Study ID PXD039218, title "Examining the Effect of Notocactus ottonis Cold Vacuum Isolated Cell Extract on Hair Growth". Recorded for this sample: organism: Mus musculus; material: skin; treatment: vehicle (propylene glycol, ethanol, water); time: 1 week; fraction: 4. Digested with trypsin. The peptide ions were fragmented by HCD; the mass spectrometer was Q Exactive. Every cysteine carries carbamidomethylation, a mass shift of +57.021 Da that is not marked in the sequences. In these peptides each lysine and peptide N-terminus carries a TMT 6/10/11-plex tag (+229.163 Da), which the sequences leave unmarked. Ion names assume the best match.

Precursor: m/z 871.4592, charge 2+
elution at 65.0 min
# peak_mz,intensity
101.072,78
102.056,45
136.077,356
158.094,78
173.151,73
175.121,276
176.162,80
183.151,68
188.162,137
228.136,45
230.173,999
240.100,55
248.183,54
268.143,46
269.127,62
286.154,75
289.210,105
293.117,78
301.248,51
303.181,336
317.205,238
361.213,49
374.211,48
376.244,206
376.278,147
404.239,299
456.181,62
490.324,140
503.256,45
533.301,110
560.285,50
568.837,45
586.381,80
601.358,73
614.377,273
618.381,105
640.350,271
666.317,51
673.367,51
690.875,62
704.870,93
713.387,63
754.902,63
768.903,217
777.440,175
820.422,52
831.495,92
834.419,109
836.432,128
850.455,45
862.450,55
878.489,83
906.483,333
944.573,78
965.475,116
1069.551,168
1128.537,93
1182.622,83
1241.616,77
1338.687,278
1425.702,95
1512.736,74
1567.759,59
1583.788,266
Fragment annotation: 175.121 = y1; 303.181 = y2; 560.285 = y4; 673.367 = y5; 836.432 = y6; 965.475 = y7; 1128.537 = y8; 1241.616 = y9; 1338.687 = y10; 1425.702 = y11; 317.205 = b1; 404.239 = b2; 614.377 = b4; 777.440 = b5; 906.483 = b6; 1069.551 = b7; 1182.622 = b8; 158.094 = y1-NH3; 286.154 = y2-NH3; 289.210 = a1; 376.244 = a2; 586.381 = a4; 878.489 = a6; 862.450 = precursor-H2O++; 293.117 = internal YE; 374.211 = internal PLY; 456.181 = internal YEY; 503.256 = internal PLYE; 666.317 = internal PLYEY; 101.072 = imm(Q); 102.056 = imm(E); 136.077 = imm(Y); 230.173 = cleaved tag
Assignment: SSPLYEYIQEQR [0.99]
Theoretical neutral mass: 1740.8886 Da; Precursor mass error: +8.8 ppm; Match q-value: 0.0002; Observed mass: 1740.904 Da; Order taken from the database: Q9-E10